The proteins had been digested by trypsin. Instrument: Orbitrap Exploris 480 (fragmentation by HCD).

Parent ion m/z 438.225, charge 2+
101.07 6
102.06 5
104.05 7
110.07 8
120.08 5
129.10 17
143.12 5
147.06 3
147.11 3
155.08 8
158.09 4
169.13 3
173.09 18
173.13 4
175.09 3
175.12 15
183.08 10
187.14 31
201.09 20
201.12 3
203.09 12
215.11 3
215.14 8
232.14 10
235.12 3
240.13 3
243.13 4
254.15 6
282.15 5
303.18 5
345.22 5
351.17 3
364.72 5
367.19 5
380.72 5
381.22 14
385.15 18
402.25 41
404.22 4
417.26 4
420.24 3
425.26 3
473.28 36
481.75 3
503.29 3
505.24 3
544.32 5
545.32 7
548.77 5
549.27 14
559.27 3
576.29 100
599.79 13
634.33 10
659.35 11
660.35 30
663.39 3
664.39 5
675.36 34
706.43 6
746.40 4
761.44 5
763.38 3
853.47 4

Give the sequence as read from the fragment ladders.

Charge 2+ and m/z 438.225 put the neutral mass of the precursor at 874.435 Da.

y ladder as read from the C-terminus, with water plus a proton (19.018) as the base:
y1 175.12: +156.10 = R
y2 232.14: +57.02 = G
y3 345.22: +113.08 = L/I
y4 402.25: +57.03 = G
y5 473.28: +71.03 = A
y6 576.29: +103.01 = C
y7 675.36: +99.07 = V
y8 746.40: +71.04 = A
From the last y ion to the whole peptide (MH+): 129.04 = E

Peptide: EAVCAGIGR | calculated mass: 874.433 Da. The steps do not tell L from I, so the letters chosen there are not shown by the ladders.

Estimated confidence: high, 99%
Fragment matches: a1 = 102.06 | y1-NH3 = 158.09 | a2 = 173.09 | int. VC-CO = 175.09 | y1 = 175.12 | b2-H2O = 183.08 | b2 = 201.09 | int. VC = 203.09 | y2-NH3 = 215.11 | y2 = 232.14 | b3-H2O = 282.15 | y3 = 345.22 | b4-H2O = 385.15 | y4 = 402.25 | y5 = 473.28 | y6-NH3 = 559.27 | y6 = 576.29 | y7 = 675.36 | y8 = 746.40